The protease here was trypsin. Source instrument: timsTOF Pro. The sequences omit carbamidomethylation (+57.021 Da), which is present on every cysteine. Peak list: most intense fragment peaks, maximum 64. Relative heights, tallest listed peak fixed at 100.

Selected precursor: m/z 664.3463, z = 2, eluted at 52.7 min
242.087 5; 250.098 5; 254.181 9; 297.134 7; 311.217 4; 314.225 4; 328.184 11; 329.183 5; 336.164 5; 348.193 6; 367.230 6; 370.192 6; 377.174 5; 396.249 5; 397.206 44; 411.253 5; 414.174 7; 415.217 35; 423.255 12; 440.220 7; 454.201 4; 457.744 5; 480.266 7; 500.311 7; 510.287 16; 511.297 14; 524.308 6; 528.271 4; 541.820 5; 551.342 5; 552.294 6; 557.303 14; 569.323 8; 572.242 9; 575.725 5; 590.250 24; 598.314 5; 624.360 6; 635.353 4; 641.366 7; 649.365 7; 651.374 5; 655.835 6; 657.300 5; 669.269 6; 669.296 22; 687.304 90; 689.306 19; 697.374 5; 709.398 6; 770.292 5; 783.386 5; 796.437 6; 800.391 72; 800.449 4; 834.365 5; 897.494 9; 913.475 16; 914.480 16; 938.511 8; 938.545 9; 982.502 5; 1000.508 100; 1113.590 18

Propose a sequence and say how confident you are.
DVISLLPHTFGE
Probability: 99%
Alternative assignments: nothing close

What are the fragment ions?
y5+ at 590.250 | y6+ at 687.304 | y7+ at 800.391 | y8+ at 913.475 | y9+ at 1000.508 | y10+ at 1113.590 | y10++ at 557.303 | b3+ at 328.184 | b4+ at 415.217 | y5-H2O+ at 572.242 | y6-H2O+ at 669.296 | y9-H2O+ at 982.502 | b4-H2O+ at 397.206 | b5-H2O+ at 510.287 | p-NH3++ at 655.835 | internal PHT at 336.164 | y8+ iso1 at 914.480